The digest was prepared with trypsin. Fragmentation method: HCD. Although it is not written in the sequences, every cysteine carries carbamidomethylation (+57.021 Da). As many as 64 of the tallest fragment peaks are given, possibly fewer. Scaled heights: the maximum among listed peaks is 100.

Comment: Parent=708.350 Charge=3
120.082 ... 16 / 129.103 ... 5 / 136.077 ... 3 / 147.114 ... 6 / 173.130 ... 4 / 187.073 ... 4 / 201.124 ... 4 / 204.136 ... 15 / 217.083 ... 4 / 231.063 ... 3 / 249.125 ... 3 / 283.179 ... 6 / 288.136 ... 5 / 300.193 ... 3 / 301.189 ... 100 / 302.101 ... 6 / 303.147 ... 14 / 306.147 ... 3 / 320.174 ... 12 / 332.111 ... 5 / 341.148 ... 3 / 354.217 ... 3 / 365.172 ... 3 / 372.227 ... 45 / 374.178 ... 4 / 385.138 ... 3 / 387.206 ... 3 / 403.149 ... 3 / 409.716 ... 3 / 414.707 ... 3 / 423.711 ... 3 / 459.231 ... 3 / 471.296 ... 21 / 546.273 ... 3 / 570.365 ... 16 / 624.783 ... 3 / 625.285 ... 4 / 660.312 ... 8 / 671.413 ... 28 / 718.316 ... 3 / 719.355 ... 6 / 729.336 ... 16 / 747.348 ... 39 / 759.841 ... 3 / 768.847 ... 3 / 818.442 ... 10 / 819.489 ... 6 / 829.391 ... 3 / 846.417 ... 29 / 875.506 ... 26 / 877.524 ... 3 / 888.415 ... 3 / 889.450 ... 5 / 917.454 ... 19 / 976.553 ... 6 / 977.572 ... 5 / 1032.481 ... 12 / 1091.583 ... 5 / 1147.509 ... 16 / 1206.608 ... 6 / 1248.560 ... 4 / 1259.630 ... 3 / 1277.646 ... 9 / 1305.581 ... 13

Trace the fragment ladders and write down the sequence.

Taking the precursor at m/z 708.350 with its charge of 3+, we get a neutral mass of 2122.028 Da.

For the y series, read from the C-terminus and start from water plus a proton (19.018):
y1 147.114: +128.096 = K
y2 204.136: +57.022 = G
y3 301.189: +97.053 = P
y4 372.227: +71.038 = A
y5 471.296: +99.069 = V
y6 570.365: +99.069 = V
y7 671.413: +101.048 = T
y9 875.506: +204.093 = a gap that could be F + G
y10 976.553: +101.047 = T
y11 1091.583: +115.030 = D
y12 1206.608: +115.025 = perhaps D
y13 1277.646: +71.038 = A
Last y -> MH+ (whole peptide): 845.39 = a gap (residues unknown)

b ladder as read from the N-terminus, with a proton (1.007) as the base:
b2 320.174: +319.167 = a gap that could be R + Y
b4 546.273: +226.099 = a gap that could be E + P
b5 660.312: +114.039 = N
b6 747.348: +87.036 = S
b7 846.417: +99.069 = V
b8 917.454: +71.037 = A
b9 1032.481: +115.027 = perhaps D
b10 1147.509: +115.028 = D
b11 1248.560: +101.051 = T
b12 1305.581: +57.021 = G

b 1305.581 plus y 671.413 differs from the neutral mass plus two protons by 147.05 = F

So far the sequence reads <gap 319.167><gap 226.099>NSVA<gap 115.027>DTGFTVVAPGK, with masses in place of the unread parts.

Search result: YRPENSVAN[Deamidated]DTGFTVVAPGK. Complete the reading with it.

YR weighs 319.164, for the gap of 319.167.
PE weighs 226.095, for the gap of 226.099.
N[Deamidated] weighs 115.027, for the gap of 115.027.
Total: 2122.033 Da calculated, 2122.028 Da from the precursor.

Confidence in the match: 0.99
Assigned peaks:
| m/z | ion |
|---|---|
| 120.082 | immonium F |
| 129.103 | y1-H2O |
| 136.077 | immonium Y |
| 147.114 | y1 |
| 173.130 | internal TV-CO |
| 187.073 | internal AN[Deamidated] |
| 201.124 | internal TV |
| 204.136 | y2 |
| 217.083 | internal DT |
| 231.063 | internal N[Deamidated]D |
| 249.125 | internal FT |
| 283.179 | y3-H2O |
| 288.136 | internal TGF-H2O |
| 300.193 | internal TVV |
| 301.189 | y3 |
| 302.101 | internal AN[Deamidated]D |
| 303.147 | b2-NH3 |
| 306.147 | internal TGF |
| 320.174 | b2 |
| 332.111 | internal N[Deamidated]DT |
| 341.148 | internal PEN |
| 354.217 | y4-H2O |
| 365.172 | b6-H2O^2 |
| 372.227 | y4 |
| 374.178 | b6^2 |
| 403.149 | internal AN[Deamidated]DT |
| 414.707 | b7-H2O^2 |
| 423.711 | b7^2 |
| 459.231 | b8^2 |
| 471.296 | y5 |
| 546.273 | b4 |
| 570.365 | y6 |
| 624.783 | b11^2 |
| 625.285 | b11^2+i |
| 660.312 | b5 |
| 671.413 | y7 |
| 718.316 | b13-NH3^2 |
| 719.355 | a6 |
| 729.336 | b6-H2O |
| 747.348 | b6 |
| 829.391 | b7-NH3 |
| 846.417 | b7 |
| 875.506 | y9 |
| 917.454 | b8 |
| 976.553 | y10 |
| 1032.481 | b9 |
| 1091.583 | y11 |
| 1147.509 | b10 |
| 1206.608 | y12 |
| 1248.560 | b11 |
| 1259.630 | y13-H2O |
| 1277.646 | y13 |
| 1305.581 | b12 |